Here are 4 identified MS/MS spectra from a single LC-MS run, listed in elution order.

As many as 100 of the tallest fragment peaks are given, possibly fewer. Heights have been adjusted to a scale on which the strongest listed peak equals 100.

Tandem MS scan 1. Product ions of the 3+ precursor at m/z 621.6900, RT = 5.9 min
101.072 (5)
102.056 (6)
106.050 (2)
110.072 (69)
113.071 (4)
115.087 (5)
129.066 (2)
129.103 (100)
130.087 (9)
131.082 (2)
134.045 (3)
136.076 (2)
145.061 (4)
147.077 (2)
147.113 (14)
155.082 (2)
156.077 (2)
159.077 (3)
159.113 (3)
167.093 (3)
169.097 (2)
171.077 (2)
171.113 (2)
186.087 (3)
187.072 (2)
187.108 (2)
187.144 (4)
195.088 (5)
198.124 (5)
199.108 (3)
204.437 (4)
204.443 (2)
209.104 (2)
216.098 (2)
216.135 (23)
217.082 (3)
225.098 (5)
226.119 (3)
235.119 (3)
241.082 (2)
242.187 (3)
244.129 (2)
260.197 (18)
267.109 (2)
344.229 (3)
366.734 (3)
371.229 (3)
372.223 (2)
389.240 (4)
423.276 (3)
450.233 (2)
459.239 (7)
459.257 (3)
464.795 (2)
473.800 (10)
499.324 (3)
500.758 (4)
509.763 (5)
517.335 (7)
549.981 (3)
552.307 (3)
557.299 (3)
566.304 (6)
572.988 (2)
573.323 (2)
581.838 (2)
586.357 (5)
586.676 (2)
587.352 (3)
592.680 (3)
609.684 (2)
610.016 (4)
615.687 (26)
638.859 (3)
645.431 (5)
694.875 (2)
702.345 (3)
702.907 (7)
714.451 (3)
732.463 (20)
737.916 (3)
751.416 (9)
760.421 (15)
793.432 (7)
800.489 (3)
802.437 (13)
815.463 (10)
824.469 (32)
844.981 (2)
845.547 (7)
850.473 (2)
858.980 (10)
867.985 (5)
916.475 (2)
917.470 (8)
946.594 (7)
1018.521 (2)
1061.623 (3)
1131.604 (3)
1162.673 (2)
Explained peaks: 147.11 = y1 +K, 260.20 = y2 +L, 389.24 = y3 +E, 517.34 = y4 +K, 645.43 = y5 +K, 732.46 = y6 +S, 366.73 = y6++, 845.55 = y7 +L, 423.28 = y7++, 946.59 = y8 +T, 473.80 = y8++, 1061.62 = y9 +D, 1162.67 = y10 +T, 581.84 = y10++, 638.86 = y11++ +N, 702.91 = y12++ +K, 760.42 = y13++ +D, 824.47 = y14++ +K, 549.98 = y14+++, 592.68 = y15+++ +K, 216.14 = b2 +SK, 344.23 = b3 +K, 459.26 = b4 +D, 587.35 = b5 +K, 802.44 = b7 +NT, 917.47 = b8 +D, 459.24 = b8++, 1018.52 = b9 +T, 509.76 = b9++, 1131.60 = b10 +L, 566.30 = b10++, 737.92 = b13++ +SKK, 858.98 = b15++ +EL, 129.10 = y1-H2O, 130.09 = y1-NH3, 242.19 = y2-H2O, 371.23 = y3-H2O, 499.32 = y4-H2O, 714.45 = y6-H2O, 464.80 = y8-H2O++, 573.32 = y10-NH3++, 751.42 = y13-H2O++, 815.46 = y14-H2O++, 198.12 = b2-H2O, 199.11 = b2-NH3, 450.23 = b8-H2O++, 500.76 = b9-H2O++, 557.30 = b10-H2O++, 793.43 = b14-H2O++, 850.47 = b15-NH3++, 615.69 = precursor-H2O+++, 216.10 = int. NT, 217.08 = int. TD, 244.13 = int. KD, 372.22 = int. KKD, 102.06 = Imm-E
Peptide matches:
- SKKDKNTDTLSKKELK, high, 99%
Modifications: none; Observed mass: 1862.048 Da; Residues whose order the peaks leave open: none

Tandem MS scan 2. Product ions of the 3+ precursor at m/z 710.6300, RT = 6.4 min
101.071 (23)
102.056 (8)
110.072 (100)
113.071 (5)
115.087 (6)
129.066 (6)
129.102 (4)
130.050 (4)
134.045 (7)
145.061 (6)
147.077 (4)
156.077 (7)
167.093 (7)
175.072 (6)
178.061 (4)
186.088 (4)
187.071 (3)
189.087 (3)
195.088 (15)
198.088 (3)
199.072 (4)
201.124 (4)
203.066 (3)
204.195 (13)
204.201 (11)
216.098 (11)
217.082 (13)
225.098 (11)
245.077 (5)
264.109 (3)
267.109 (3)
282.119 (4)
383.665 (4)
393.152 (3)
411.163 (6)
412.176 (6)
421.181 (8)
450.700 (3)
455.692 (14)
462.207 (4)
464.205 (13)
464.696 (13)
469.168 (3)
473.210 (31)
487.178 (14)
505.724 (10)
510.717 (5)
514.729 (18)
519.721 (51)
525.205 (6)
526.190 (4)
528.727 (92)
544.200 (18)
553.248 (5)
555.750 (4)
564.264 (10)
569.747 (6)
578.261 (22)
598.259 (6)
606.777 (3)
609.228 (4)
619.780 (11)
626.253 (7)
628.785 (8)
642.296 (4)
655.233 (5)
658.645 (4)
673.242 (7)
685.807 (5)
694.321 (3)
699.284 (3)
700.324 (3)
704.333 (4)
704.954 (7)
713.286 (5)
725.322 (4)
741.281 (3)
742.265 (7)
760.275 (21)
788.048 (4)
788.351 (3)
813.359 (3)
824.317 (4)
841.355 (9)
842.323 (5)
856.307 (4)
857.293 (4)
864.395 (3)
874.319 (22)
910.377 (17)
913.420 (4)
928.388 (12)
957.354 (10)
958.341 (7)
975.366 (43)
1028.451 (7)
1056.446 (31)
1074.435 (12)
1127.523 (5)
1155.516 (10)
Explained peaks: 134.05 = y1 +D, 487.18 = y4 +HSE, 544.20 = y5 +G, 673.24 = y6 +E, 760.28 = y7 +S, 874.32 = y8 +N, 975.37 = y9 +T, 1074.44 = y10 +V, 203.07 = b2 +DS, 553.25 = b5 +GHR, 841.36 = b9, 421.18 = b9++, 928.39 = b10 +S, 464.70 = b10++, 1056.45 = b11 +Q, 528.73 = b11++, 1155.52 = b12 +V, 578.26 = b12++, 628.79 = b13++ +T, 685.81 = b14++ +N, 245.08 = y2-H2O, 469.17 = y4-H2O, 526.19 = y5-H2O, 655.23 = y6-H2O, 742.27 = y7-H2O, 856.31 = y8-H2O, 857.29 = y8-NH3, 957.35 = y9-H2O, 958.34 = y9-NH3, 383.67 = b8-H2O++, 412.18 = b9-H2O++, 910.38 = b10-H2O, 455.69 = b10-H2O++, 519.72 = b11-H2O++, 569.75 = b12-NH3++, 619.78 = b13-H2O++, 175.07 = a2, 813.36 = a9, 1028.45 = a11, 1127.52 = a12, 704.95 = precursor-NH3+++, 145.06 = int. SG, 167.09 = int. GH-CO, 187.07 = int. EG, 189.09 = int. SE-CO, 195.09 = int. GH, 198.09 = int. SQ-H2O, 199.07 = int. SE-H2O, 201.12 = int. VT, 216.10 = int. SQ, 217.08 = int. SE, 225.10 = int. HS, 264.11 = int. SGH-H2O, 282.12 = int. SGH, 411.16 = int. SEGH, 101.07 = Imm-Q, 102.06 = Imm-E, 110.07 = Imm-H
Peptide matches:
- DSGHRGSSGSQVTNSEGHSED, high, 99%
Modifications: none; Observed mass: 2128.868 Da; Residues whose order the peaks leave open: D1-S2, G3-R5, G6-G9, H18-E20

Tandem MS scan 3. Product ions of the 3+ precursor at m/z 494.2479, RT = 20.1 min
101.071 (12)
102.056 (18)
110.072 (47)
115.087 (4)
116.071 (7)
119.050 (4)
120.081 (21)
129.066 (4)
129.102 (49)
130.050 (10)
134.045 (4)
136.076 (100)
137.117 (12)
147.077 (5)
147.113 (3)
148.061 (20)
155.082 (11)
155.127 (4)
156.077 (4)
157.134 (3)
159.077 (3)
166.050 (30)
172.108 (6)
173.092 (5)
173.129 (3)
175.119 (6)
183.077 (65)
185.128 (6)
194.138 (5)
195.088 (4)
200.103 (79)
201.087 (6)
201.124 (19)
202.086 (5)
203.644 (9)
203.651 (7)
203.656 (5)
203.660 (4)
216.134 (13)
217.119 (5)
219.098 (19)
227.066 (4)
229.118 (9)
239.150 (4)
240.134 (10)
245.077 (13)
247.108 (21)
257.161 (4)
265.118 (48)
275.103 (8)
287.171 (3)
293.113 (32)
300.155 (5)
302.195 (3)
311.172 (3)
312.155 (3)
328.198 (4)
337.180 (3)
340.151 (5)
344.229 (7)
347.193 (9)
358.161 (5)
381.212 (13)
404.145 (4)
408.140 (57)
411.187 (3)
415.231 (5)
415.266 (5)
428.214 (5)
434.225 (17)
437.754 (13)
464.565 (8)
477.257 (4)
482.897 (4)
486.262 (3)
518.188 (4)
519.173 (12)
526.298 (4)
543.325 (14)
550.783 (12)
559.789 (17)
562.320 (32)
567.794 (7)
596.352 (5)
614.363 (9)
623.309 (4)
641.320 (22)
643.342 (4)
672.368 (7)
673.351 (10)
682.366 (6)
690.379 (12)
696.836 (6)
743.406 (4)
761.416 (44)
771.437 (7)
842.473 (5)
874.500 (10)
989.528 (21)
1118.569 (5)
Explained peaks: 148.06 = y1 +E, 219.10 = y2 +A, 347.19 = y3 +K, 434.23 = y4 +S, 562.32 = y5 +K, 690.38 = y6 +Q, 761.42 = y7 +A, 381.21 = y7++, 874.50 = y8 +I, 437.75 = y8++, 989.53 = y9 +D, 1118.57 = y10 +E, 559.79 = y10++, 641.32 = y11++ +Y, 200.10 = b2 +AQ, 130.05 = y1-H2O, 201.09 = y2-H2O, 672.37 = y6-H2O, 673.35 = y6-NH3, 337.18 = y6-NH3++, 743.41 = y7-H2O, 486.26 = y9-H2O++, 550.78 = y10-H2O++, 696.84 = y12-NH3++, 183.08 = b2-NH3, 623.31 = b11-NH3++, 172.11 = a2, 157.13 = int. IA-CO, 185.13 = int. IA, 201.12 = int. DI-CO, 216.13 = int. KS, 227.07 = int. ED-H2O, 229.12 = int. DI, 245.08 = int. ED, 257.16 = int. QK, 265.12 = int. YE-CO, 275.10 = int. YE-H2O, 287.17 = int. SKA, 293.11 = int. YE, 300.16 = int. DIA, 328.20 = int. AQK, 340.15 = int. EDI-H2O, 344.23 = int. KSK, 358.16 = int. EDI, 408.14 = int. YED, 415.23 = int. AQKS, 415.27 = int. KSKA, 428.21 = int. DIAQ, 101.07 = Imm-Q, 102.06 = Imm-E, 136.08 = Imm-Y
Peptide matches:
- AQYEDIAQKSKAE, high, 99%
Modifications: none; Observed mass: 1479.722 Da; Residues whose order the peaks leave open: A1-Q2

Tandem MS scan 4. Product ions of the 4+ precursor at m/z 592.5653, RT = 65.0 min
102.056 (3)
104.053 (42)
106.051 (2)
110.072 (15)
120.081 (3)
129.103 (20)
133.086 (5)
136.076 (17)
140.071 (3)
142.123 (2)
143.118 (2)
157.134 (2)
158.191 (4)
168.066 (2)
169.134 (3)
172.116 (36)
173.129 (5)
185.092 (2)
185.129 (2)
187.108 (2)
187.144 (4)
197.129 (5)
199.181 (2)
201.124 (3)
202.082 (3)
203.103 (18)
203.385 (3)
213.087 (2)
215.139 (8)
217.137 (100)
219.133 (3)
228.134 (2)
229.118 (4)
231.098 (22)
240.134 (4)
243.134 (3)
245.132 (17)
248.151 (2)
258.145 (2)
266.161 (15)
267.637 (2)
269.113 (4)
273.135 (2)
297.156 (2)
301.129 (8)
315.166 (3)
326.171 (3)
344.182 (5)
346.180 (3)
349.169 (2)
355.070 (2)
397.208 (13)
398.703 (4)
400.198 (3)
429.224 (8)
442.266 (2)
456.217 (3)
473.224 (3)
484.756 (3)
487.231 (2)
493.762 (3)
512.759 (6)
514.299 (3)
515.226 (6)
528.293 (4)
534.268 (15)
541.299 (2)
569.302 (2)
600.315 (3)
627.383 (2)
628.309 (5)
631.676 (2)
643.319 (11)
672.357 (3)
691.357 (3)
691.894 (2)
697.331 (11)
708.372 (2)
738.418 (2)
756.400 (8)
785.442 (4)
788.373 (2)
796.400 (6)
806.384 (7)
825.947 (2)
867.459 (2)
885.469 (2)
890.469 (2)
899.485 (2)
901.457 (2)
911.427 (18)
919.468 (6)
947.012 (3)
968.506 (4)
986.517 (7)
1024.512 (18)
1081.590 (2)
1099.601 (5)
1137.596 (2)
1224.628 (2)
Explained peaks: 106.05 = y1 +S, 269.11 = y2 +Y, 397.21 = y3 +K, 534.27 = y4 +H, 267.64 = y4++, 697.33 = y5 +Y, 349.17 = y5++, 796.40 = y6 +V, 398.70 = y6++, 911.43 = y7 +D, 456.22 = y7++, 1024.51 = y8 +I, 512.76 = y8++, 1137.60 = y9 +I, 569.30 = y9++, 1224.63 = y10 +S, 825.95 = y14++, 890.47 = y15++ +E, 947.01 = y16++ +L, 631.68 = y16+++, 708.37 = y18+++ +TE, 245.13 = b2 +ML, 346.18 = b3 +T, 217.14 = a2, 157.13 = int. AL-CO, 173.13 = int. SI-CO, 185.13 = int. AL, 187.14 = int. LT-CO, 197.13 = int. LT-H2O, 201.12 = int. SI, 202.08 = int. NS, 203.10 = int. TE-CO, 213.09 = int. TE-H2O, 215.14 = int. LT, 228.13 = int. LN, 229.12 = int. ID, 231.10 = int. TE, 240.13 = int. EK-H2O, 243.13 = int. EL, 258.15 = int. EK, 266.16 = int. HK, 273.14 = int. YH-CO, 297.16 = int. LNS-H2O, 301.13 = int. YH, 315.17 = int. LNS, 326.17 = int. LTE-H2O, 344.18 = int. LTE, 400.20 = int. VYH, 429.22 = int. YHK, 442.27 = int. LEKA, 473.22 = int. TELE, 515.23 = int. DVYH, 528.29 = int. VYHK, 102.06 = Imm-E, 104.05 = Imm-M, 110.07 = Imm-H, 136.08 = Imm-Y
Peptide matches:
- MLTELEKALNSIIDVYHKYS, high, 99%
Modifications: none; Observed mass: 2366.232 Da; Residues whose order the peaks leave open: M1-L2, K7-N10

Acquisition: This sample is of Homo sapiens origin. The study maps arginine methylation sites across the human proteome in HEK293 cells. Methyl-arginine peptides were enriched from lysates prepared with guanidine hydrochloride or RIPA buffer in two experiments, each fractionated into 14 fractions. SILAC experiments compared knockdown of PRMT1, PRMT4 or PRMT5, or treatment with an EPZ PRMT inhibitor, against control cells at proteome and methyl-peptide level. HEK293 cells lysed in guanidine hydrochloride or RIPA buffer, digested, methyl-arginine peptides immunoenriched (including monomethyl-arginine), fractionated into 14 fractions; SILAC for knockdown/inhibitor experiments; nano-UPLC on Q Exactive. Sample details: strain: HEK293; material: cells; method: SILAC labelling; fraction: 01. Fragmentation type: HCD.